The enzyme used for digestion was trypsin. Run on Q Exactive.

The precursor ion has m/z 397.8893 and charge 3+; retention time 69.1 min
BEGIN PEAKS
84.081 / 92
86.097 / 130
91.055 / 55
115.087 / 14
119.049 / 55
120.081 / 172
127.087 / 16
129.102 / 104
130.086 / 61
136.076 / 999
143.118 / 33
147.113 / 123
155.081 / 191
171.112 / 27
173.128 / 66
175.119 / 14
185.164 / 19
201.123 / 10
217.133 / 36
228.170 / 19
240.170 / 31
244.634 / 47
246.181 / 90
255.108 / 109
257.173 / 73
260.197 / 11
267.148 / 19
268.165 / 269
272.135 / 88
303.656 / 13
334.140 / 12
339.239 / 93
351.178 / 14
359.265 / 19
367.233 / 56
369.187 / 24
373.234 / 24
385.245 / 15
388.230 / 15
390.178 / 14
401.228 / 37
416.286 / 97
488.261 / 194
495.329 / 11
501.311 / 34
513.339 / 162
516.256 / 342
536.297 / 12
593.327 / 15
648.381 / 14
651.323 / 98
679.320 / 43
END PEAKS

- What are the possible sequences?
  DRPFYPGLVK (confidence 0.99)

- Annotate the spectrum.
  136.076 (Imm-Y) | 516.256 (b4) | 268.165 (internal PGL) | 488.261 (a4) | 155.081 (internal PG) | 120.081 (Imm-F) | 513.339 (y5) | 86.097 (Imm-L/I) | 147.113 (y1) | 255.108 (b2-NH3) | 129.102 (y1-H2O) | 651.323 (a5) | 416.286 (y4) | 84.081 (Imm-K-NH3) | 246.181 (y2) | 272.135 (b2) | 257.173 (y5++) | 130.086 (y1-NH3) | 367.233 (internal PGLV) | 679.320 (b5) | 401.228 (internal RPF) | 143.118 (internal GL-CO) | 171.112 (internal GL) | 369.187 (b3) | 228.170 (y2-H2O) | 359.265 (y3) | 127.087 (internal PG-CO) | 351.178 (b3-H2O)

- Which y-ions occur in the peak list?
  y1, y2, y3, y4 and y5.

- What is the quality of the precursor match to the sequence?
  The error is +1.1 ppm relative to the theoretical m/z of 397.8889.

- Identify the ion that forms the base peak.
  Ion Imm-Y is the peak at m/z 136.076: the immonium ion of tyrosine.